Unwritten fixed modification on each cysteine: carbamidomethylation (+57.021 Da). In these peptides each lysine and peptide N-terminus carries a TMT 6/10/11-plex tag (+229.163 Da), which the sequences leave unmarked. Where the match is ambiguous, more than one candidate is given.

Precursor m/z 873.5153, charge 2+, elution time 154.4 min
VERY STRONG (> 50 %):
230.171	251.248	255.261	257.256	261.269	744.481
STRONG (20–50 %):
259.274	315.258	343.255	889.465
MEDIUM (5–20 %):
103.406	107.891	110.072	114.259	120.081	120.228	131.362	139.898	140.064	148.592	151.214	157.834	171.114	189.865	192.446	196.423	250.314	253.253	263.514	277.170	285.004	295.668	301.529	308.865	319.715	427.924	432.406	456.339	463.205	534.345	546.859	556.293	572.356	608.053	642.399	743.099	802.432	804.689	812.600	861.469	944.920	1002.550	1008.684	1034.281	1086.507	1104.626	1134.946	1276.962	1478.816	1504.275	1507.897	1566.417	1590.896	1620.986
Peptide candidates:
1. ILADCSLPLTGK | near certain
Molecular formula: C72[13C]8H138N16[15N]2O22S; Calculated monoisotopic mass: 1745.0163 Da; Error: -0.1 ppm; Share of listed intensity explained: 29%; Neutral mass: 1745.016 Da; Order not fixed by the main ion series: A3-D4, P8-L9, T10-K12
Assigned peaks:
m/z 230.171: cleaved tag
m/z 744.481: y5
m/z 889.465: b6
m/z 343.255: b1
m/z 315.258: a1
m/z 456.339: b2
m/z 802.432: b5
m/z 642.399: b4
m/z 1002.550: b7
m/z 861.469: a6
m/z 1104.626: y8
m/z 534.345: y3

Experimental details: In terms of species, the sample is from Mytilus galloprovincialis. Sample details: run type: fraction series; material: gills; mixed conditions: control, solvent control (acetone) and TDCPP 10 µg/L at 7 and 28 days; extract: high pH reversed-phase peptide fraction; fraction: fraction 6. Enzyme used for proteolysis: trypsin. Data were collected on LTQ Orbitrap Elite.